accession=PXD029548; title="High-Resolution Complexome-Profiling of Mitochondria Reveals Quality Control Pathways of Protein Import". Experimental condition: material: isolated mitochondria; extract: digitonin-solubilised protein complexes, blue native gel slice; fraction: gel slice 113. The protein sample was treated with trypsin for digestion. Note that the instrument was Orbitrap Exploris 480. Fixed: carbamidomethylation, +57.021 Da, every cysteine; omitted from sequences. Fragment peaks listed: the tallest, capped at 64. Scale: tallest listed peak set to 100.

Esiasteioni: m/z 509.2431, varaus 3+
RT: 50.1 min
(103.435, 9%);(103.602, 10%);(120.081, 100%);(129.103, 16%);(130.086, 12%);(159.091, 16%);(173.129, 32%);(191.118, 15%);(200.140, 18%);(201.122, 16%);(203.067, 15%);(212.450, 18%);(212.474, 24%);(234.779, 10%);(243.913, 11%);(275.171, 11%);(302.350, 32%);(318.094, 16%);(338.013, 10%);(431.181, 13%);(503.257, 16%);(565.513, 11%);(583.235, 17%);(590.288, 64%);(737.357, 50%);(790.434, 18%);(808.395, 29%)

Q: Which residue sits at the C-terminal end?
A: That is lysine (K).

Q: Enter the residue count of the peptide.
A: Length: 14 residues.

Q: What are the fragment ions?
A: [(275.17, "y2+"), (503.26, "y4+"), (590.29, "y5+"), (737.36, "y6+"), (808.40, "y7+"), (201.12, "b2+"), (431.18, "b4+"), (129.10, "y1-H2O+"), (130.09, "y1-NH3+"), (173.13, "a2+"), (203.07, "internal-SD"), (318.09, "internal-SDD"), (120.08, "imm. F")]

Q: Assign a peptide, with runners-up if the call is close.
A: LSDDSTVAFSNNQK (99%)

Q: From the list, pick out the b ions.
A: b2 and b4.

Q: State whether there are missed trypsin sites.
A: Count: 0.

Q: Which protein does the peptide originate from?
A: Large ribosomal subunit protein mL46 (MRPL17, P36528), residues 116 to 129.

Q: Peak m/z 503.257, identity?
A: The ion y4+ gives the peak at m/z 503.257; it corresponds to the last 4 residues (NNQK), charge 1+.